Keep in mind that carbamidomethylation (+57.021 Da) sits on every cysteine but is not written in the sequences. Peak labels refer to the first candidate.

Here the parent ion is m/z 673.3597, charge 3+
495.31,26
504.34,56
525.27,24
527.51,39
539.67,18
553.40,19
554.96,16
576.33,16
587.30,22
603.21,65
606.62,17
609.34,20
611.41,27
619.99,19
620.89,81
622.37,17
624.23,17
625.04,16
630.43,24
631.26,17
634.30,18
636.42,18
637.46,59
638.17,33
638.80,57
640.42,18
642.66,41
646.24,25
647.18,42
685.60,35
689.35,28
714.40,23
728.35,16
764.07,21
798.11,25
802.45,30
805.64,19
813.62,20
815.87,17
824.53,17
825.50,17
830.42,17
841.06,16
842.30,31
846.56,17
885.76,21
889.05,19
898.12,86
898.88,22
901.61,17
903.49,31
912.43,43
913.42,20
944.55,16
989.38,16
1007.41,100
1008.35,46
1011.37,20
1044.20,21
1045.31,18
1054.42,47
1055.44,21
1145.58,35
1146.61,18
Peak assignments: y9 = 1007.41, y9^2+ = 504.34, y16^2+ = 824.53, y17^2+ = 898.12, b9 = 912.43, b10 = 1011.37, b11^2+ = 554.96, b15^2+ = 764.07, b9 iso1 = 913.42, y9 iso1 = 1008.35
Proposed sequence: SK(+8)FSGAVLNVPDTSDNSK(+8)K(+8)
Estimated confidence: 0.60
Neutral mass: 2017.057 Da

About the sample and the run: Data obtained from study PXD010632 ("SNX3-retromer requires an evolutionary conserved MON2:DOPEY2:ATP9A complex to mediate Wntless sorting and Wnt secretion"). Taxonomy: Homo sapiens. Experimental condition: strain: RPE-1; material: cell lysate; extract: GFP nanotrap immunoprecipitation; silac channels: GFP (light), GFP-SNX3 (medium), GFP-SNX12 (heavy). Proteins were proteolysed with trypsin. Instrument used: LTQ Orbitrap Velos. Fragmentation used: CID. The fragment scans are low resolution (about ±0.5 m/z).